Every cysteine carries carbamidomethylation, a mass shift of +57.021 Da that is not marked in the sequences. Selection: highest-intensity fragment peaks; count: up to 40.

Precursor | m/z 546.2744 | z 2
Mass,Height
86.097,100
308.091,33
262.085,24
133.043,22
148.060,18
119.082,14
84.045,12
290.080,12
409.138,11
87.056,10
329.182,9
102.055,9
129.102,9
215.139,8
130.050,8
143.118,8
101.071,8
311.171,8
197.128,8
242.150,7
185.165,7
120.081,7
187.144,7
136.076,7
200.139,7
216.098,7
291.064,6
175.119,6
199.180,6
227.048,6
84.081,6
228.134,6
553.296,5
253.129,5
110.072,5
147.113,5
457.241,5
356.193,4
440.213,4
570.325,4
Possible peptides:
  ITNIGAITCE 0.99
Mods: only the fixed ones | Calculated mass: 1090.5329 Da | Precursor error: +1.3 ppm | Protein: Exported protein (VSAL_I2033, B6EHQ7) | Protein's organism: Aliivibrio salmonicida | Order not shown by the fragments: I1-T2, I4-A6
Annotation: 148.060 -> y1 | 308.091 -> y2 | 409.138 -> y3 | 215.139 -> b2 | 329.182 -> b3 | 570.325 -> b6 | 130.050 -> y1-18 | 290.080 -> y2-18 | 197.128 -> b2-18 | 311.171 -> b3-18 | 553.296 -> b6-17 | 187.144 -> a2 | 200.139 -> int(NI-28) | 216.098 -> int(TN) | 228.134 -> int(NI) | 242.150 -> int(IGA) | 262.085 -> int(TC) | 356.193 -> int(NIGA) | 84.045 -> immonium E-18 | 86.097 -> immonium L/I | 87.056 -> immonium N | 102.055 -> immonium E | 133.043 -> immonium C(cam)

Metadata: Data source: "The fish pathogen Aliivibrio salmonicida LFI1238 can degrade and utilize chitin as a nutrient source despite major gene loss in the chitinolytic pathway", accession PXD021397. The sample derives from Aliivibrio salmonicida LFI1238. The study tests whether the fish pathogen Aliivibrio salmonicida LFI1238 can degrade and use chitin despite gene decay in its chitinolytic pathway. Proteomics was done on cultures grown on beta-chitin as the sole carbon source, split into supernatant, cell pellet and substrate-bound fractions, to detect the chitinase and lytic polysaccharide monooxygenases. The sample: strain: LFI1238; medium: minimal medium with 1% beta-chitin as sole carbon source; time: mid-exponential phase. For digestion, trypsin was used. The measurements used Q Exactive as the mass spectrometer and HCD for fragmentation.